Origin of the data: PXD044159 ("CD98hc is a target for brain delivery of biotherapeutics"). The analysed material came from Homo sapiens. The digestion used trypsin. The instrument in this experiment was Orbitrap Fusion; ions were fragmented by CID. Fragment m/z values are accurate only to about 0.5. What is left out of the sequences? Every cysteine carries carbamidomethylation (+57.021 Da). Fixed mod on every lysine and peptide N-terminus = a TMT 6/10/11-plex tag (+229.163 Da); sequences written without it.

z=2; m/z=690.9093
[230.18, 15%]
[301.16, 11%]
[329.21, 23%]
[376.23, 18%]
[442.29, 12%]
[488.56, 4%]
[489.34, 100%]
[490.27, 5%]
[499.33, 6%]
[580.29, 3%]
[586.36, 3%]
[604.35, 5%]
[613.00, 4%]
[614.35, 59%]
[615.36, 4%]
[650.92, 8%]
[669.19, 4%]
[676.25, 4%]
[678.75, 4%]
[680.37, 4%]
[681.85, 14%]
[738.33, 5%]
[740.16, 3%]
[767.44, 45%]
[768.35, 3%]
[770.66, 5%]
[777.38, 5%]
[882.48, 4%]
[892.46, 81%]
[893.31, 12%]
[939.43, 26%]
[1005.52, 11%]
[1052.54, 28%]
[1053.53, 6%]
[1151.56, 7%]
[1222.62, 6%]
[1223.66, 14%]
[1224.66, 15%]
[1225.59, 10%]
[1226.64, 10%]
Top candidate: VLGDYDIK (0.99)
Modifications: only the fixed ones | Calculated mass: 1379.8066 Da | Precursor error: -1.9 ppm | Share of listed intensity explained: 79%
Matched peaks: y1 +K (376.23); y2 +I (489.34); y3 +D (604.35); y4 +Y (767.44); y5 +D (882.48); y6 +G (939.43); y7 +L (1052.54); b1 +V (329.21); b2 +L (442.29); b3 +G (499.33); b4 +D (614.35); b5 +Y (777.38); b6 +D (892.46); b7 +I (1005.52); a1 (301.16); parent-H2O²⁺ (681.85); y2+i (490.27); b4+i (615.36); y4+i (768.35); b6+i (893.31); y7+i (1053.53)